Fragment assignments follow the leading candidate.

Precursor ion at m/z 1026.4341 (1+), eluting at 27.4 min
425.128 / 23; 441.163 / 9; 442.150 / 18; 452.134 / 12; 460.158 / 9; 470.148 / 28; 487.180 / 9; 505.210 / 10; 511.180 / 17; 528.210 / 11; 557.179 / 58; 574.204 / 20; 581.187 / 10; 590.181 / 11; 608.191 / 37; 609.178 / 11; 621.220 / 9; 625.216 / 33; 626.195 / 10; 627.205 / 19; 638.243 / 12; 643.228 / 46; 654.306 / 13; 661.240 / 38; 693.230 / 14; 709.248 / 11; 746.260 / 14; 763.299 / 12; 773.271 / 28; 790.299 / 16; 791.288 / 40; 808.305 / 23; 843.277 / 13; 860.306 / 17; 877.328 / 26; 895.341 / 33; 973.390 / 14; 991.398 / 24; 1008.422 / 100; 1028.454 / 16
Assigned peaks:
470.148 → b4-NH3
487.180 → b4
557.179 → b5-NH3
574.204 → b5
643.228 → b6-H2O
654.306 → y6
661.240 → b6
790.299 → b7-H2O
791.288 → b7-NH3
808.305 → b7
877.328 → b8-H2O
895.341 → b8
1008.422 → precursor-H2O
Leading candidate: QEDNSSFSL, very high
PTMs: none; Chemical formula: C42H63N11O19; Calculated monoisotopic mass: 1025.4302 Da; Protein's organism: Homo sapiens; Residues whose order the peaks leave open: Q1-D3

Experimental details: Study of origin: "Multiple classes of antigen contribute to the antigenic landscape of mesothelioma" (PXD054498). Derived from Homo sapiens. Experimental condition: material: pleural effusion cells; clinical group: epithelioid malignant pleural mesothelioma; extract: HLA class I peptides (W6/32 immunoprecipitation). No protease step here; the peptides were measured undigested. Spectrometer: Bruker Daltonics timsTOF series.